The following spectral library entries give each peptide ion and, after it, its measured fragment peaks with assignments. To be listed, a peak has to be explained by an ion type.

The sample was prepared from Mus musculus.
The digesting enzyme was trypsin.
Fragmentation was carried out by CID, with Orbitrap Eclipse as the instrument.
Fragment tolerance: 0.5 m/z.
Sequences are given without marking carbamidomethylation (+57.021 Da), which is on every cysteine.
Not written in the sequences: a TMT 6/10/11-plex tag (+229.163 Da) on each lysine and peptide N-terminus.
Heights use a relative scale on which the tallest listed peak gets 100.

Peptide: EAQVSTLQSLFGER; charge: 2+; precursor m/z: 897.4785
359.30,49 = b1|430.26,29 = b2|629.41,28 = a4|657.30,56 = b4
658.17,26 = b4+i|744.33,25 = b5|836.34,33 = y7|845.39,28 = b6
958.53,19 = b7|1086.55,33 = b8|1137.59,100 = y10|1173.58,20 = b9
1236.62,31 = y11|1364.73,48 = y12|1365.81,36 = y12+i|1435.76,67 = y13
1436.77,44 = y13+i|1619.87,32 = b13
Probability: 0.99

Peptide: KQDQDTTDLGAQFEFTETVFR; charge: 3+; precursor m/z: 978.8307
415.93,35 = b3²⁺|522.38,10 = y4|537.38,56 = b5²⁺|587.49,16 = b1
651.38,12 = y5|695.95,100 = b8²⁺|752.32,44 = y6|780.80,28 = b10²⁺
816.88,24 = b11²⁺|880.89,34 = y15²⁺ or b12²⁺|899.53,27 = y7|900.54,14 = y7+i
954.18,33 = b13²⁺|958.51,21 = b4|1018.48,14 = b14²⁺|1028.51,12 = y8
1092.49,13 = b15²⁺|1175.54,35 = y9|1176.60,25 = y9+i|1206.79,39 = b17²⁺
1303.66,23 = y10|1304.62,14 = y10+i|1390.58,40 = b8|1391.68,11 = b8+i
1431.70,31 = y12|1544.79,23 = y13|1545.66,13 = y13+i
Probability: 0.99

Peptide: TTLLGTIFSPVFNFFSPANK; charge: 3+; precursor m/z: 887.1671
376.28,10 = y1|545.42,10 = b3|577.29,11 = y8²⁺|658.39,100 = y4 or b4
680.48,9 = b11²⁺|745.53,81 = y5|748.75,18 = y11²⁺|811.20,18 = b13²⁺
816.50,16 = b6|874.57,10 = y6-H2O|875.39,28 = y6-NH3 or b14-H2O²⁺|929.64,36 = b7
958.21,50 = b15²⁺|1001.50,16 = y16²⁺ or b16²⁺|1039.48,11 = y7|1076.64,38 = b8
1077.49,18 = b8+i|1163.65,62 = b9|1164.68,20 = b9+i|1359.92,15 = b11
1506.95,11 = b12
Probability: 0.99

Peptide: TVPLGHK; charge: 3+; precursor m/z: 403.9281
257.22,100 = y2²⁺|285.72,61 = y3²⁺|331.22,6 = b1|376.30,99 = y1
390.78,25 = y5²⁺|398.00,57 = parent-H2O³⁺|417.89,14 = b6²⁺|430.35,62 = b2
431.31,7 = b2+i|513.34,23 = y2|570.42,31 = y3|571.39,8 = y3+i
640.53,39 = b4|641.43,6 = b4+i
Probability: 0.98

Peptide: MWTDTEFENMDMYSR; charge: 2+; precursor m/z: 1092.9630
361.20,7 = b1|425.19,7 = y3|547.25,19 = b2|556.25,34 = y4
763.41,60 = b4|916.31,32 = y7|975.54,6 = b6-H2O|993.39,25 = b6
1045.31,18 = y8|1140.70,22 = b7|1192.51,34 = y9|1269.61,20 = b8
1321.57,10 = y10|1422.74,100 = y11|1514.70,9 = b10|1537.55,17 = y12
1612.56,6 = b11-NH3|1629.67,57 = b11|1638.77,29 = y13|1760.76,9 = b12
1824.79,19 = y14
Probability: 0.99